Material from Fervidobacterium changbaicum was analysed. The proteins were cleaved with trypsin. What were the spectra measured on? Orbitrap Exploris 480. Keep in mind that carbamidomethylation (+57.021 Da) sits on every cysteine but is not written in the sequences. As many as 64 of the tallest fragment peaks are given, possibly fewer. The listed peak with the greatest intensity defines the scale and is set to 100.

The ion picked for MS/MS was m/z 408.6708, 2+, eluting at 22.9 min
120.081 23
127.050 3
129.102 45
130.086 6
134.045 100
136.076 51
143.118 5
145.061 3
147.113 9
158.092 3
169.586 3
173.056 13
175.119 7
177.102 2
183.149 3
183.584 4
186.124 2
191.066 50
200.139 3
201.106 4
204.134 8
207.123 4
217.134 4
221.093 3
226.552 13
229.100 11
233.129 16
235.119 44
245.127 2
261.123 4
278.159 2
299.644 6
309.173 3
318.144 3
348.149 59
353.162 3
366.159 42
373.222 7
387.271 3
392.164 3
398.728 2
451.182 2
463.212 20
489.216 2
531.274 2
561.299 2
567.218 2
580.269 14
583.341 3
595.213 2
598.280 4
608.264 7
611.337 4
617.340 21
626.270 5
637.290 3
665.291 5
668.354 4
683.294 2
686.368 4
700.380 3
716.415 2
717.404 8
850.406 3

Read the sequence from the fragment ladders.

From precursor m/z 408.6708 and charge 2+, the neutral mass comes to 815.327 Da.

y series, read from the C-terminus, starting from water plus a proton (19.018):
y1 134.045: +115.027 = D
y2 191.066: +57.021 = G
y4 451.182: +260.116 = perhaps L/I + M(+15.99), or P + Y (order unknown)
Step from the final y ion to the whole peptide (MH+): 365.15 = an unread stretch

b ions in order from the N-terminus, measured from a proton (1.007):
b2 235.119: +234.112 = perhaps A + Y, or F + S, or H + P (order unknown)
b3 366.159: +131.040 = M
b4 463.212: +97.053 = P
b5 626.270: +163.058 = Y
b6 683.294: +57.024 = G
Last b ion to whole peptide (MH+, less water): 115.03 = D

The steps fix [gap 234.112]MPYGD, where a mass stands for residues that they leave open.

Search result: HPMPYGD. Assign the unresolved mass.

- HP: calculated 234.112, observed 234.112
Total: 815.327 Da calculated, 815.327 Da from the precursor.

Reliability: 0.90
Fragment assignments: 134.05 [y1], 136.08 [imm. Y], 173.06 [y2-H2O], 191.07 [y2], 201.11 [internal-PM-CO], 207.12 [a2], 221.09 [internal-YG], 229.10 [internal-PM], 233.13 [internal-PY-CO], 235.12 [b2], 261.12 [internal-PY], 318.14 [internal-PYG], 348.15 [b3-H2O], 366.16 [b3], 392.16 [internal-MPY], 451.18 [y4], 463.21 [b4], 489.22 [internal-PMPY], 598.28 [a5], 608.26 [b5-H2O], 626.27 [b5], 665.29 [b6-H2O], 683.29 [b6]